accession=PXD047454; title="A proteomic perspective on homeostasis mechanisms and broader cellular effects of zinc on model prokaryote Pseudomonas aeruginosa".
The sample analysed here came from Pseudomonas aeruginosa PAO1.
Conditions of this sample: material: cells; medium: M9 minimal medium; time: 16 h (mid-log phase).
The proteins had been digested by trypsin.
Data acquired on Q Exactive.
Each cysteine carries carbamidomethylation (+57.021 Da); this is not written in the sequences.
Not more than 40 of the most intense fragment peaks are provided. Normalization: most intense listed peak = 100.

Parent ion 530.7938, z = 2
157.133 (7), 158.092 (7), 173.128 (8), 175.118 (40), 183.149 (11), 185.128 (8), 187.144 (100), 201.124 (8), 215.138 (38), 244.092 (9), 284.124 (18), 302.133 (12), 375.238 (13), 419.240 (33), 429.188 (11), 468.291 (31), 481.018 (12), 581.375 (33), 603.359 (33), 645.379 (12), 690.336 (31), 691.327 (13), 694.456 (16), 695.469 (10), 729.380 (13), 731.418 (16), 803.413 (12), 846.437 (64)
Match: TLDQALPFR (99%)
Molecular formula: C48H77N13O14
Theoretical neutral mass: 1059.5713 Da
Error: +1.7 ppm
Share of listed intensity explained: 57%
Cleavages seen: 5 of 8
From protein: Adenine deaminase (PA0148, Q9I6Y4)
Protein positions: 149-157
Measured neutral mass: 1059.573 Da
Stretches of unproven order: T1-L2, A5-L6, P7-F8
Fragment assignments:
157.133 7 AL-CO internal
158.092 7 y1-NH3
173.128 8 ?
175.118 40 y1
183.149 11 ?
185.128 8 AL internal
187.144 100 a2
201.124 8 ?
215.138 38 b2
244.092 9 DQ internal
284.124 18 ?
302.133 12 ?
375.238 13 ?
419.240 33 y3
429.188 11 ?
468.291 31 ?
481.018 12 ?
581.375 33 ?
603.359 33 y5
645.379 12 ?
690.336 31 ?
691.327 13 ?
694.456 16 ?
695.469 10 ?
729.380 13 ?
731.418 16 y6
803.413 12 ?
846.437 64 y7